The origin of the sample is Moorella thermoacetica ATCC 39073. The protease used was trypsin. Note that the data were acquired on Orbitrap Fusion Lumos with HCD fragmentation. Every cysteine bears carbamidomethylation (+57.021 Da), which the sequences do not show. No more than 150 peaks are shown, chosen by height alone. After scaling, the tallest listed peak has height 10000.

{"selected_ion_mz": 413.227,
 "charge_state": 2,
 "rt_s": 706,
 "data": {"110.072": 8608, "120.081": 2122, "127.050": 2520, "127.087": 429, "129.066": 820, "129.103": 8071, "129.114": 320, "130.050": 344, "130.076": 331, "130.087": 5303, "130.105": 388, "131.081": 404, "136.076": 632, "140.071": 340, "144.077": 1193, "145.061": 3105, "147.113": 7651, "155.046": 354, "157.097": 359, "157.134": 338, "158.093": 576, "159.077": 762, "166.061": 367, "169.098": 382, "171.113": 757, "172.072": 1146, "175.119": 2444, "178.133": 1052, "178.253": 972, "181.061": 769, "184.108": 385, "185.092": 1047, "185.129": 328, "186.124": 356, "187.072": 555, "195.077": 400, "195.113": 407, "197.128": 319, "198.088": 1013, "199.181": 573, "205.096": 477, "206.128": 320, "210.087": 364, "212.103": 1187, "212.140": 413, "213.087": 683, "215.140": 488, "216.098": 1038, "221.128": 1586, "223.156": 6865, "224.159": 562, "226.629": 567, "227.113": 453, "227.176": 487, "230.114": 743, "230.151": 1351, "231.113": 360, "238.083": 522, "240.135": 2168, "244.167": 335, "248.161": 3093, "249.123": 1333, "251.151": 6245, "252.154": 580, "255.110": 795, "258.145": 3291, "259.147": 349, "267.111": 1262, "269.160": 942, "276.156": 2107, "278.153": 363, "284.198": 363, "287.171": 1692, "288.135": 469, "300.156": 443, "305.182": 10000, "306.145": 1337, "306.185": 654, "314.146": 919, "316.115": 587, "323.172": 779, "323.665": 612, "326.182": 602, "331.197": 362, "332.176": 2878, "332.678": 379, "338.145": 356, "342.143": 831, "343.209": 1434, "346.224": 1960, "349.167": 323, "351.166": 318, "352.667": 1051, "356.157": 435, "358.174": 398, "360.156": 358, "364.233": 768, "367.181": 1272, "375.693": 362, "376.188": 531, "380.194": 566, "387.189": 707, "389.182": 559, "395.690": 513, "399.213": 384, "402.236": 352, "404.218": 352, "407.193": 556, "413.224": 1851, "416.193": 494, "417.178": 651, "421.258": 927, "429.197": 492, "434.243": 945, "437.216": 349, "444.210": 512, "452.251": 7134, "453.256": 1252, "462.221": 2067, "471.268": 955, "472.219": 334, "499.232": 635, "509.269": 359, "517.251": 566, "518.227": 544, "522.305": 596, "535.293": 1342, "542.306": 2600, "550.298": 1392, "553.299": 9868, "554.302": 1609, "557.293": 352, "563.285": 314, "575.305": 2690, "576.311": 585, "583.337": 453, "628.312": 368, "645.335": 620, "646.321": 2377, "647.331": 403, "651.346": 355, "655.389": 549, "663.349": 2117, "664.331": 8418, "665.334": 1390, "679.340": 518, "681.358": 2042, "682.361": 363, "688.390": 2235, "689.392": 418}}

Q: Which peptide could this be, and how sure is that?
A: HLLGEEK (high)

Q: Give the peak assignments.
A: 110.072 = imm H; 129.103 = y1-H2O; 147.113 = y1; 223.156 = a2; 251.151 = b2; 130.087 = y1-NH3; 258.145 = y2-H2O; 575.305 = y5; 688.390 = y6; 276.156 = y2; 462.221 = y4; 346.224 = b3-H2O; 550.298 = b5; 421.258 = b4; 364.233 = b3; 387.189 = y3-H2O; 522.305 = a5; 316.115 = internal GEE; 576.311 = y5 iso1; 252.154 = b2 iso1; 224.159 = a2 iso1; 679.340 = b6; 444.210 = y4-H2O; 429.197 = internal LGEE; 300.156 = internal LGE; 689.392 = y6 iso1; 284.198 = internal LLG; 651.346 = a6; 404.218 = precursor-H2O²⁺; 557.293 = y5-H2O; 259.147 = y2-H2O iso1
Probably mixed in: GSQTFGTK, charge 2, m/z 413.21; its peaks: 145.061 = b2; 248.161 = y2; 305.182 = y3; 452.251 = y4; 553.299 = y5; 681.358 = y6